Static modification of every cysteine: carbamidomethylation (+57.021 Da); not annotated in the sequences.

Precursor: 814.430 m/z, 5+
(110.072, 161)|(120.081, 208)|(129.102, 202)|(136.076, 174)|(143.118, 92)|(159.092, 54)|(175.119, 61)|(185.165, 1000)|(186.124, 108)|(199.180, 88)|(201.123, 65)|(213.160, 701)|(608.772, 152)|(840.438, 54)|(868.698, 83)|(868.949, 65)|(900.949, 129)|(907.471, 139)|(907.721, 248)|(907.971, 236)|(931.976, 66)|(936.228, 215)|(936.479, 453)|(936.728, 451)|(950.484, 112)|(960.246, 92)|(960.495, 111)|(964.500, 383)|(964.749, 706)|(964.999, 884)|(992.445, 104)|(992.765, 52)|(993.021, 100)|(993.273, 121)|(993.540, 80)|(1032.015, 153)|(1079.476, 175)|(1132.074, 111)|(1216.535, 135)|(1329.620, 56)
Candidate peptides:
#1 VLLDGVQNPRAEDLVGKSLYVSATVILHSGSDMVQAER at M+1 (moderate)
#2 VLLDGVQN(deam)PRAEDLVGKSLYVSATVILHSGSDMVQAER (very low)
#3 VLLDGVQ(deam)NPRAEDLVGKSLYVSATVILHSGSDMVQAER (very low)
Precursor neutral mass: 4067.114 Da (M+1 peak)
Peak assignments, assuming the first: 110.072 imm H, 136.076 imm Y, 175.119 y1, 185.165 a2, 213.160 b2, 608.772 y11^2, 900.949 y17^2, 950.484 y18^2, 992.445 y9, 1032.015 y19^2, 1079.476 y10, 1132.074 y21^2, 1216.535 y11, 1329.620 y12

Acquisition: Species: Homo sapiens. Sample conditions: material: blood plasma; clinical group: obesity; extract: undepleted plasma digest. The peptides come from proteins digested with trypsin. Fragmented using HCD.